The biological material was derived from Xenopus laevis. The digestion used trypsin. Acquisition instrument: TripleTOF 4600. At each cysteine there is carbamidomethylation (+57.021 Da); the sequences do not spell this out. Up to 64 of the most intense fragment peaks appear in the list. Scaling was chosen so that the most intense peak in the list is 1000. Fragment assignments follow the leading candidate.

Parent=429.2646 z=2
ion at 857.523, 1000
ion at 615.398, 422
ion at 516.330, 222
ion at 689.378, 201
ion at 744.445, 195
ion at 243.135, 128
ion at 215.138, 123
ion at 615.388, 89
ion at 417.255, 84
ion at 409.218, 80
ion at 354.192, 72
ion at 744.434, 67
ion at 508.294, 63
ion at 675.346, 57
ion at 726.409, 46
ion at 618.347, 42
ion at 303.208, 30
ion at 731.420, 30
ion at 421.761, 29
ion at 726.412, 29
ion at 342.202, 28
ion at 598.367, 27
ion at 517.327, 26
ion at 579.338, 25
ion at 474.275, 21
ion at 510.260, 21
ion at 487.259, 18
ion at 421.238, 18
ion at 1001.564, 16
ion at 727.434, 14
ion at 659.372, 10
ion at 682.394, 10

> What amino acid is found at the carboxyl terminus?
R, that is, arginine.

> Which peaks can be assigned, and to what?
417.255 -> y3 | 516.330 -> y4 | 615.398 -> y5 | 744.434 -> y6 | 243.135 -> b2 | 342.202 -> b3 | 598.367 -> y5-NH3 | 726.412 -> y6-H2O | 215.138 -> a2 | 857.523 -> prec

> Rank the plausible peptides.
LEVVNKR
Estimated confidence: 95%

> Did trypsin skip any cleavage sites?
Cleavage was missed after K6, for a total of 1.